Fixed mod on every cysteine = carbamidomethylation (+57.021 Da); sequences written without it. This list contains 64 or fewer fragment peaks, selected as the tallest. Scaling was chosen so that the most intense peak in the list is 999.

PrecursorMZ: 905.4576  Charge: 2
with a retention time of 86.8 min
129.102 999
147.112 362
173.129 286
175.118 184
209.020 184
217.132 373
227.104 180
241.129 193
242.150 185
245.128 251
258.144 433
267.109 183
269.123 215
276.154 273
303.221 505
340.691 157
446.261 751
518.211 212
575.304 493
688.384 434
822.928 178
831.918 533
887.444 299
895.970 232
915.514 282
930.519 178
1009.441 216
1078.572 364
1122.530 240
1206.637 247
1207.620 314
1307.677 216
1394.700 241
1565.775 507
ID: FPGNSTQYNILEGLEK (confidence 0.99)
Modified residues: none
Elemental formula: C81H124N20O27
Calculated mass: 1808.8945 Da
Intensity explained: 68%
Bonds covered: 13 of 15
Precursor neutral mass: 1808.901 Da
Specificity: one end was not made by the enzyme
Order not fixed by the main ion series: G3-N4, G13-L14
Annotation:
129.102 999 = y(1)-H2O
147.112 362 = y(1)
173.129 286 = unknown
175.118 184 = unknown
209.020 184 = unknown
217.132 373 = a(2)
227.104 180 = unknown
241.129 193 = unknown
242.150 185 = unknown
245.128 251 = b(2)
258.144 433 = y(2)-H2O
267.109 183 = unknown
269.123 215 = int. PGN
276.154 273 = y(2)
303.221 505 = unknown
340.691 157 = unknown
446.261 751 = y(4)
518.211 212 = unknown
575.304 493 = y(5)
688.384 434 = y(6)
822.928 178 = unknown
831.918 533 = y(15)++
887.444 299 = unknown
895.970 232 = unknown
915.514 282 = y(8)
930.519 178 = unknown
1009.441 216 = b(9)
1078.572 364 = y(9)
1122.530 240 = b(10)
1206.637 247 = y(10)
1207.620 314 = unknown
1307.677 216 = y(11)
1394.700 241 = y(12)
1565.775 507 = y(14)

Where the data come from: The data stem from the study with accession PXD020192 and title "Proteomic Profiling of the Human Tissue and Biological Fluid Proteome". Species: Homo sapiens. Conditions of this sample: material: frontal cortex; clinical group: normal. Protein digestion was performed with trypsin. Spectra from Q Exactive HF, fragmentation method HCD.